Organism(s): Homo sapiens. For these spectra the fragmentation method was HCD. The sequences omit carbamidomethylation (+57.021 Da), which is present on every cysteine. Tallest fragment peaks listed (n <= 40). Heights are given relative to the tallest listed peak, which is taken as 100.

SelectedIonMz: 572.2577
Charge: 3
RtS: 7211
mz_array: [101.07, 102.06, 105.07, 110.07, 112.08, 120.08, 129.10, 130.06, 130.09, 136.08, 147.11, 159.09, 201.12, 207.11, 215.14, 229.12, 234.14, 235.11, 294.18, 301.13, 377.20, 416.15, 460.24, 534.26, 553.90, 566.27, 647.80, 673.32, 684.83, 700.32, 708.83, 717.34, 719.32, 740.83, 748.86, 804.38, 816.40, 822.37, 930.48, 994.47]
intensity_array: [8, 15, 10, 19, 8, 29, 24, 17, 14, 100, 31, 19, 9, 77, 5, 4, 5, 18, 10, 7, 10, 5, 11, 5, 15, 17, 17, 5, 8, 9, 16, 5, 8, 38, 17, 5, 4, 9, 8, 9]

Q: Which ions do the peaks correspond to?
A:
mz,ion
147.11,y1
377.20,y3
994.47,y8
566.27,y9^2
647.80,y10^2
740.83,y12^2
822.37,y13^2
235.11,b2
129.10,y1-18
130.09,y1-17
930.48,y8-64
207.11,a2
201.12,int DL-28
215.14,int IT
229.12,int DL
301.13,int YH
416.15,int DYH
102.06,immonium E
110.07,immonium H
136.08,immonium Y

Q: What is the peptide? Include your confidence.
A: AYADYHDLM(ox)EITEK - 99%

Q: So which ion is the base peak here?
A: The ion immonium Y gives the peak at m/z 136.08; it corresponds to the immonium ion of tyrosine.